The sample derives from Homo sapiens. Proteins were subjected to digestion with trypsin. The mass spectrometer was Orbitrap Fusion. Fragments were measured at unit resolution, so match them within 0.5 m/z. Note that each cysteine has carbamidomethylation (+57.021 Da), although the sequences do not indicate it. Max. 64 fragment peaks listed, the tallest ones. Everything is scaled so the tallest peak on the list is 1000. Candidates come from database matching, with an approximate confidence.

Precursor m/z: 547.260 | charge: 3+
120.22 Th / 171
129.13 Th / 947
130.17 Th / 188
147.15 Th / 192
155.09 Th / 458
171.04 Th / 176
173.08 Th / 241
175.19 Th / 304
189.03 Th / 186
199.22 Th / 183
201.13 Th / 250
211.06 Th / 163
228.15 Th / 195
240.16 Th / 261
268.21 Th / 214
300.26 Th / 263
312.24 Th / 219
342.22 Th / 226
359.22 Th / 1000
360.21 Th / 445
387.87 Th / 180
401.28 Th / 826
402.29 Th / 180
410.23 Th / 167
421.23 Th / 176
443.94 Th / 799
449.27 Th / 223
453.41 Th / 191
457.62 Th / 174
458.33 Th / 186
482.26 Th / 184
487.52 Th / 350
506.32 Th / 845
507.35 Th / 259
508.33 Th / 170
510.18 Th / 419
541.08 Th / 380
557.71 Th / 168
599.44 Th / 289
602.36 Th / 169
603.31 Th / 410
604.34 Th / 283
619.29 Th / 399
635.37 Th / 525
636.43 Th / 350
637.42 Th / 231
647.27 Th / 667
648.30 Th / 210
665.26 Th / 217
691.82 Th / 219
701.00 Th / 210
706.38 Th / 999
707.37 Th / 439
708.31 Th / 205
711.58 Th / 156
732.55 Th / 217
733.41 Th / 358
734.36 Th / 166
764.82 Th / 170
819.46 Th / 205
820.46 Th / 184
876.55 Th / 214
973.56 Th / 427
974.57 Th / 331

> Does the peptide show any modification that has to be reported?
The answer is no.

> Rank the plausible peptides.
KEMEERMSLEETK [confident, 99%]

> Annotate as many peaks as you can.
y1-H2O 129.13, y1 147.15, b2-H2O 240.16, y4 506.32, y4 M+1 507.35, y5-NH3 602.36, y5 619.29, b5 647.27, b5 M+1 648.30, y11++ 691.82, y6 706.38, y6 M+1 707.37

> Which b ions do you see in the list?
b5.

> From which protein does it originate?
G protein pathway suppressor 2 (GPS2, Q13227), residues 54 to 66.